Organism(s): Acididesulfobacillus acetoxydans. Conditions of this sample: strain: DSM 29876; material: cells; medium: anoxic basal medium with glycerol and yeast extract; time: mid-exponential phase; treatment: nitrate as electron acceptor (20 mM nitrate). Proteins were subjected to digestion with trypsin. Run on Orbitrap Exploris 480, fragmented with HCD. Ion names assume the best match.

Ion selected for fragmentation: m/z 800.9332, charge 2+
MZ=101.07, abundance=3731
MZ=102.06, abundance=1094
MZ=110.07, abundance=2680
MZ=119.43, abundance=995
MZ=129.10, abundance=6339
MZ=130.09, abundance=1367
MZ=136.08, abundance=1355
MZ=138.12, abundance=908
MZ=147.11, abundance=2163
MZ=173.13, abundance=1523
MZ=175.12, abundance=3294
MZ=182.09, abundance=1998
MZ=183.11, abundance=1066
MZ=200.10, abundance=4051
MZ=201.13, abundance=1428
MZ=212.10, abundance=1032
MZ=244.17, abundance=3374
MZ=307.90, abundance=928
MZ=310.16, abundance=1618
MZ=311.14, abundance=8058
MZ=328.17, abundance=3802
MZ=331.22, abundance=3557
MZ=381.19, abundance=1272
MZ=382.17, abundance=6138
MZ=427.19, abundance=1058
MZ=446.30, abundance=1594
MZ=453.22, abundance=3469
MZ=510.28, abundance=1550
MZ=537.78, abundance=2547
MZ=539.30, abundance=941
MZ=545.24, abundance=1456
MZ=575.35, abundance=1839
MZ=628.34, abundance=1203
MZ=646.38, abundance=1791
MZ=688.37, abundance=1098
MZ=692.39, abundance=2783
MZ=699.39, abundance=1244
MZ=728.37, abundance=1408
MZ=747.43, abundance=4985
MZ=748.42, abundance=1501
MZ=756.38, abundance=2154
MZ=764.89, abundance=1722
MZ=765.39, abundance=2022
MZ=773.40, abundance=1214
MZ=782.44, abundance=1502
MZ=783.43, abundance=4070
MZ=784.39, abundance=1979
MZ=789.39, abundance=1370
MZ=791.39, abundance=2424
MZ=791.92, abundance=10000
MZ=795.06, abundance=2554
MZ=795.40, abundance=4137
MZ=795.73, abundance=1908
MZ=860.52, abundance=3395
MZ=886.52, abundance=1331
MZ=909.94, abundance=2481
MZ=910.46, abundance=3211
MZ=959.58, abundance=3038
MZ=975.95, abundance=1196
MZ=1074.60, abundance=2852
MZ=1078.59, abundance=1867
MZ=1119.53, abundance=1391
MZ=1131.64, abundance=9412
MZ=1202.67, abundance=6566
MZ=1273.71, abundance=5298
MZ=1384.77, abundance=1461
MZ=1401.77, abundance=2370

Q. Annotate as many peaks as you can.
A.
101.07,a1
102.06,immonium E
129.10,y1-H2O
130.09,y1-NH3
147.11,y1
173.13,internal SL-CO
182.09,b2-H2O
183.11,internal SL-H2O
200.10,b2
201.13,internal SL
310.16,b3-H2O
311.14,b3-NH3
328.17,b3
381.19,b4-H2O
382.17,b4-NH3
446.30,y4
453.22,b5-NH3
575.35,y5
646.38,y6
692.39,y14-H2O^2+
747.43,y7
791.92,p-H2O^2+
860.52,y8
959.58,y9
1074.60,y10
1131.64,y11
1202.67,y12
1273.71,y13
1384.77,y14-NH3
1401.77,y14

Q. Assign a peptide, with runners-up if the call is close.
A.
1. QAQAAGDVITAESLVK (almost certain)

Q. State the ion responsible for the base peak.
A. At m/z 791.92: p-H2O^2+, corresponding to the whole peptide after loss of water.

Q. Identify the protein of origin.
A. L-rhamnose isomerase (DEACI_1977, A0A8S0WY63), residues 342 to 357.

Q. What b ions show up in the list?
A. b2 and b3.